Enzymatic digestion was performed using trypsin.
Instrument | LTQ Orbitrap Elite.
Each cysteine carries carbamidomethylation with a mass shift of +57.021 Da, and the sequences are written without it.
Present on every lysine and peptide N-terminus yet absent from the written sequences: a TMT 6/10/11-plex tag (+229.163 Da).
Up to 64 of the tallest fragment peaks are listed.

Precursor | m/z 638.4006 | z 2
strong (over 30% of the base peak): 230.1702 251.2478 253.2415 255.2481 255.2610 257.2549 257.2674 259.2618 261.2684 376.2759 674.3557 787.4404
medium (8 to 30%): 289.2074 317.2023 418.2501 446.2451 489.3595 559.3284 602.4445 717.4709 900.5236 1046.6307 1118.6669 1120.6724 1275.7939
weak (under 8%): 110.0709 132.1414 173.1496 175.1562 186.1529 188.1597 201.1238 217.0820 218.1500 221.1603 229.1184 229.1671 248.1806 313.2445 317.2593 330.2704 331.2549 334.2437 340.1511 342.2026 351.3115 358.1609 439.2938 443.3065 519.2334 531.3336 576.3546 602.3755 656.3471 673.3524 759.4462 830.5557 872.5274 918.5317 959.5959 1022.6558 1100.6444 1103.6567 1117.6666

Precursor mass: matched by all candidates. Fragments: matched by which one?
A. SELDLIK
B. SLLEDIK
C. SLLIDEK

A, which is SELDLIK. The b and y ions that match come to 12 for A, 6 for B and 4 for C.

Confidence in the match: 0.99
Peak assignments: 230.17 -> tag ion, 289.21 -> a1, 317.20 -> b1, 340.15 -> internal ELD-18, 342.20 -> internal LDL, 358.16 -> internal ELD, 376.28 -> y1, 418.25 -> a2, 446.25 -> b2, 489.36 -> y2, 531.33 -> a3, 559.33 -> b3, 602.44 -> y3, 656.35 -> b4-18, 674.36 -> b4, 717.47 -> y4, 759.45 -> a5, 787.44 -> b5, 830.56 -> y5, 872.53 -> a6, 900.52 -> b6, 959.60 -> y6, 1275.79 -> p